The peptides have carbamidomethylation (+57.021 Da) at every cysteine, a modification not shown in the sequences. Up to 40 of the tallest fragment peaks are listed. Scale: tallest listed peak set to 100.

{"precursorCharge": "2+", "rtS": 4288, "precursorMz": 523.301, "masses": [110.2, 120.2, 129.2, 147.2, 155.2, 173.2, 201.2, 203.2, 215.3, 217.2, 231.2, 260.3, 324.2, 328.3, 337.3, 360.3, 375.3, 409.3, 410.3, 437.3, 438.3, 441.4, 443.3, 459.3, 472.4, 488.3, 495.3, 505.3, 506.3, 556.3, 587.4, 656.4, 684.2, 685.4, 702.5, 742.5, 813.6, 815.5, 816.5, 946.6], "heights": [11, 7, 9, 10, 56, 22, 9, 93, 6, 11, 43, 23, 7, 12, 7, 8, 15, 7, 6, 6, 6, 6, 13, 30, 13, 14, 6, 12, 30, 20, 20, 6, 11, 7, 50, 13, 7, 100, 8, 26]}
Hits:
1) VMIDVIDIK (prob. 99%)
Modifications: none; Matched intensity: 58%; Bonds covered: 8 of 8; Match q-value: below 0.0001; Protein match: DNA-directed RNA polymerase (SPN3US_0034, G5DEC7); Residues: 114-122; Protein's organism: Salmonella phage; Measured neutral mass: 1044.587 Da; Order not fixed by the main ion series: none
Fragment annotation: {"y1-H2O": 129.2, "y1": 147.2, "a2": 203.2, "b2": 231.2, "y2": 260.3, "y3": 375.3, "b4-H2O": 441.4, "b4": 459.3, "y4": 488.3, "y5": 587.4, "y6": 702.5, "y7": 815.5, "y7 iso1": 816.5, "y8": 946.6}

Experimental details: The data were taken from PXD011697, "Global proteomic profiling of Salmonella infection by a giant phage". Sampled organism(s): Salmonella phage SPN3US. Conditions of this sample: material: cells; medium: M9CA medium with glucose. Protease: trypsin. Mass spectrometer used: Orbitrap Fusion Lumos. Fragment masses are of low resolution, good to about 0.5 m/z.